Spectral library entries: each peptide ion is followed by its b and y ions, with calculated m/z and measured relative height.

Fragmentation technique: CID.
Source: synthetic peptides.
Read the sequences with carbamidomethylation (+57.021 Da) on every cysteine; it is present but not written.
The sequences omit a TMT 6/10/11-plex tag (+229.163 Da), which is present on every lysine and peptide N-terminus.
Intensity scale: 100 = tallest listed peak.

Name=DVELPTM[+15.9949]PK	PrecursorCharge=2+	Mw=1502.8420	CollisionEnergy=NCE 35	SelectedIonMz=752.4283
(345.197 6%) b1
(376.276 6%) y1
(444.266 4%) b2
(473.328 17%) y2
(530.799 2%) y7++
(573.308 18%) b3
(580.333 2%) y8++
(620.364 1%) y3
(686.392 25%) b4
(721.412 100%) y4
(818.464 20%) y5
(884.493 3%) b6
(931.548 6%) y6
(1031.528 5%) b7
(1060.591 2%) y7
(1128.581 2%) b8
(1159.659 2%) y8

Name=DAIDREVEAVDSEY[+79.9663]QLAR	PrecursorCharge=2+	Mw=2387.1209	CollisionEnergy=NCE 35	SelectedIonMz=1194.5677
(345.197 4%) b1
(359.240 2%) y3
(416.234 3%) b2
(487.299 1%) y4
(529.318 4%) b3
(644.345 43%) b4
(730.328 6%) y5
(765.386 5%) b12++
(794.848 1%) y13++
(800.446 5%) b5
(859.371 1%) y6
(872.899 3%) y14++
(929.489 11%) b6
(930.412 7%) y15++
(946.403 100%) y7
(951.422 4%) b14++
(986.954 2%) y16++
(1015.451 3%) b15++
(1022.473 62%) y17++
(1028.557 9%) b7
(1061.430 15%) y8
(1071.993 2%) b16++
(1107.512 12%) b17++
(1157.600 25%) b8
(1160.498 10%) y9
(1228.637 6%) b9
(1231.535 17%) y10
(1327.706 11%) b10
(1360.578 6%) y11
(1442.732 89%) b11
(1459.646 7%) y12
(1529.765 1%) b12
(1658.807 6%) b13
(1744.790 17%) y14

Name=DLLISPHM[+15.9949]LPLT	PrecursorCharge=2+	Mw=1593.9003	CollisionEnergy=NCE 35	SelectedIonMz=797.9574
(330.202 9%) y3
(345.197 3%) b1
(443.286 3%) y4
(458.281 2%) b2
(503.300 25%) b7++
(571.365 8%) b3
(576.818 76%) b8++
(633.360 100%) b9++
(681.886 13%) b10++
(684.449 21%) b4
(727.381 7%) y6
(738.428 82%) b11++
(771.481 24%) b5
(824.433 7%) y7
(868.534 2%) b6
(911.466 9%) y8
(1005.593 8%) b7
(1024.550 4%) y9
(1152.628 5%) b8
(1250.718 2%) y11
(1265.713 16%) b9

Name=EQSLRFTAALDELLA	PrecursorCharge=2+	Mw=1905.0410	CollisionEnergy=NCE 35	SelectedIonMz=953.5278
(359.213 2%) b1
(487.271 2%) b2
(546.306 2%) b7++
(574.303 1%) b3
(581.825 4%) b8++
(617.343 5%) b9++
(673.885 7%) b10++
(687.387 3%) b4
(710.396 2%) y13++
(731.399 86%) b11++
(744.414 2%) y7
(774.425 1%) y14++
(795.920 91%) b12++
(815.451 13%) y8
(843.489 7%) b5
(852.462 100%) b13++
(909.004 72%) b14++
(916.499 3%) y9
(990.557 2%) b6
(1063.567 2%) y10
(1091.605 3%) b7
(1162.642 3%) b8
(1219.668 2%) y11
(1233.679 4%) b9
(1332.752 1%) y12
(1346.763 2%) b10
(1461.790 2%) b11
(1547.843 1%) y14
(1590.833 2%) b12
(1703.917 1%) b13

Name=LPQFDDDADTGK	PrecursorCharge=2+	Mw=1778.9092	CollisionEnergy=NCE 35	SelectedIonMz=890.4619
(343.254 37%) b1
(376.276 4%) y1
(433.297 7%) y2
(533.249 3%) y8++
(534.345 58%) y3
(568.366 5%) b3
(649.372 7%) y4
(715.434 5%) b4
(719.338 34%) y11++
(720.409 46%) y5
(830.461 29%) b5
(835.436 31%) y6
(945.488 26%) b6
(950.463 30%) y7
(1060.515 30%) b7
(1065.490 10%) y8
(1131.552 3%) b8
(1212.558 11%) y9
(1246.579 42%) b9
(1347.627 3%) b10
(1404.648 3%) b11
(1437.670 100%) y11

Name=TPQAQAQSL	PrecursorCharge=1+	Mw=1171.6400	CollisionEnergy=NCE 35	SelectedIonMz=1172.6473
(331.218 2%) b1
(546.288 2%) y5
(556.329 17%) b3
(617.325 3%) y6
(627.366 26%) b4
(755.425 58%) b5
(826.462 49%) b6
(842.437 100%) y8
(954.521 91%) b7
(1041.553 52%) b8